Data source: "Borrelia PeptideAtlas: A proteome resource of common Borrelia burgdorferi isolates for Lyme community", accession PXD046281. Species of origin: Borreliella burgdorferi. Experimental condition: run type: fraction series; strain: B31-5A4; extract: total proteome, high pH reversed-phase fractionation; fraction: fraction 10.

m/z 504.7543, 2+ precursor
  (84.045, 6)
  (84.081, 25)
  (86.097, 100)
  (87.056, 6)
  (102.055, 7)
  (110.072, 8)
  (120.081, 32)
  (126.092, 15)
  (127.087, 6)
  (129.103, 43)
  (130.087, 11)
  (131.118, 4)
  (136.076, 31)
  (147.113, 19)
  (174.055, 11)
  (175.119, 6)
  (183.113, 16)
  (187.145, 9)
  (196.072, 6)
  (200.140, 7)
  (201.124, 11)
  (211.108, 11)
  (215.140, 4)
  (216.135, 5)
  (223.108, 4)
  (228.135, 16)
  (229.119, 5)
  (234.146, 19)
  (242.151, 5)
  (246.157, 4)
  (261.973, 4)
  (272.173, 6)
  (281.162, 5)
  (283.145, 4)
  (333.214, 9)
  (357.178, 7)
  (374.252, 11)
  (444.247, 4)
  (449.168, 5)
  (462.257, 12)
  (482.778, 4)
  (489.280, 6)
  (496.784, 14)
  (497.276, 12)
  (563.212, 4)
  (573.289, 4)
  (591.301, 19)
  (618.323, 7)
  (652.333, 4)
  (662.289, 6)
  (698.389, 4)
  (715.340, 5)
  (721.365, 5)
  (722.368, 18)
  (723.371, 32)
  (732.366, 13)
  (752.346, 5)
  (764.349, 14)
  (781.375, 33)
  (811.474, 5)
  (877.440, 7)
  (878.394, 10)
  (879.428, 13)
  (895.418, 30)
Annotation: -
Leading candidate: no confident match
Measured neutral mass: 1007.494 Da